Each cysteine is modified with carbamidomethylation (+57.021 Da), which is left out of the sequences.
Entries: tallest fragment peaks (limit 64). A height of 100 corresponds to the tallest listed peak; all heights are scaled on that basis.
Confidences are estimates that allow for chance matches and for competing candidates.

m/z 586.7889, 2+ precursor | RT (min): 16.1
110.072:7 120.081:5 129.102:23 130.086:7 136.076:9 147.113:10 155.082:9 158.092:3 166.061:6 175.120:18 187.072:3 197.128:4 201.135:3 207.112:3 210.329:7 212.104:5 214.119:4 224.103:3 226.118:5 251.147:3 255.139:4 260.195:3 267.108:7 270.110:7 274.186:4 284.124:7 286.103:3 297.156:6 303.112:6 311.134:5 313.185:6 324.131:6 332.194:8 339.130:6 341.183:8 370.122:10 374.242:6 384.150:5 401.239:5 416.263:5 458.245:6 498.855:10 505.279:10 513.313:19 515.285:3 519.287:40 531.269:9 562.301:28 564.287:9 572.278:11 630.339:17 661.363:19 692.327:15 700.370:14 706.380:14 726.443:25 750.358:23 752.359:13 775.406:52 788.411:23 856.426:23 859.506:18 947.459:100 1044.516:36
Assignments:
m/z 147.11: y1+ +K
m/z 260.20: y2+ +I
m/z 374.24: y3+ +N
m/z 505.28: y4+ +M
m/z 562.30: y5+ +G
m/z 661.36: y6+ +V
m/z 775.41: y7+ +N
m/z 947.46: y9+ +GD
m/z 1044.52: y10+ +P
m/z 226.12: b3+ +AGP
m/z 129.10: y1-H2O+
m/z 130.09: y1-NH3+
m/z 212.10: internal GPG
m/z 270.11: internal PGD
m/z 303.11: internal GMN
m/z 384.15: internal PGDN
Match: AGPGDNVGMNIK, high
Modified residues: none | Error: -2.0 ppm | Share of listed intensity explained: 41% | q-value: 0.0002 | Neutral mass: 1171.563 Da | Order not shown by the fragments: A1-G2, G4-D5

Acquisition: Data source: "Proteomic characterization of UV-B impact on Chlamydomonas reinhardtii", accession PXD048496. organism=Chlamydomonas reinhardtii. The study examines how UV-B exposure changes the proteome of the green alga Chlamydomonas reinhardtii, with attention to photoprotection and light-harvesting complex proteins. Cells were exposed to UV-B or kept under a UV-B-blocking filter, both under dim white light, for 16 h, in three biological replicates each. Sample details: material: cells, membrane-enriched pellet; treatment: UV-B; time: 16 h; medium: High Salt Medium. Digestion protease: trypsin. The instrument in this experiment was Q Exactive HF.